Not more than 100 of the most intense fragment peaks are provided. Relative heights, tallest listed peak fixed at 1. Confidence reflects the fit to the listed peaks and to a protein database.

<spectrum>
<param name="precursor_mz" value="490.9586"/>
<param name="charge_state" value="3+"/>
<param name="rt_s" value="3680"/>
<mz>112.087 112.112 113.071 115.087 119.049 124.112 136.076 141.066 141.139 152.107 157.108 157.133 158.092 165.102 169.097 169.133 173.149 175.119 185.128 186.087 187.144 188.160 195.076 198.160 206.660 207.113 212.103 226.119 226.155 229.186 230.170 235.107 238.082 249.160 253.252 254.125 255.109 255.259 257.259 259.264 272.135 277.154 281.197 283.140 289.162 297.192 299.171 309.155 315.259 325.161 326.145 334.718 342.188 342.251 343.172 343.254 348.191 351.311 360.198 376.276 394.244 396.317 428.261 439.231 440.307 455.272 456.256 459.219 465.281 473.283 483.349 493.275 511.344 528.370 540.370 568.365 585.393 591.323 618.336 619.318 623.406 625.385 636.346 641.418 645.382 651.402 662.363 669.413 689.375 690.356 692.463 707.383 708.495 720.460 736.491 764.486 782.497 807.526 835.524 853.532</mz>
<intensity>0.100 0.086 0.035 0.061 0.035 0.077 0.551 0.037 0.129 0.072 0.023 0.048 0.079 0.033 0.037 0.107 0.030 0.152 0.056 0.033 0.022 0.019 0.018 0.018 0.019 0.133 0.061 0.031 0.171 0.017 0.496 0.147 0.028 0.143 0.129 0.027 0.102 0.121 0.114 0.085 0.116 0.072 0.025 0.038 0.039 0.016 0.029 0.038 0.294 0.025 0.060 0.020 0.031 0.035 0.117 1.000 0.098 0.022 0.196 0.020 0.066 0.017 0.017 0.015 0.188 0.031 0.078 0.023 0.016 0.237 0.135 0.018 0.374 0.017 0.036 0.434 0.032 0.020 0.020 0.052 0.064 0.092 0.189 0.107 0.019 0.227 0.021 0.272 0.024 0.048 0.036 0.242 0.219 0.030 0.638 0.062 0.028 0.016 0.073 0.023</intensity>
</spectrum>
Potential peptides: no reliable match
Neutral mass: 1469.854 Da

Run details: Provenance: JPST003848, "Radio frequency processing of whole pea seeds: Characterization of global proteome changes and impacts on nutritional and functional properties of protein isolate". In terms of species, the sample is from Lathyrus oleraceus subsp. oleraceus. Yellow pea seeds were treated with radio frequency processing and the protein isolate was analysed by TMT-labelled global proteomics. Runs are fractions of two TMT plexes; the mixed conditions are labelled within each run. Sample details: material: seed protein isolate. Cleavage enzyme: trypsin. Instrument of acquisition: Q Exactive.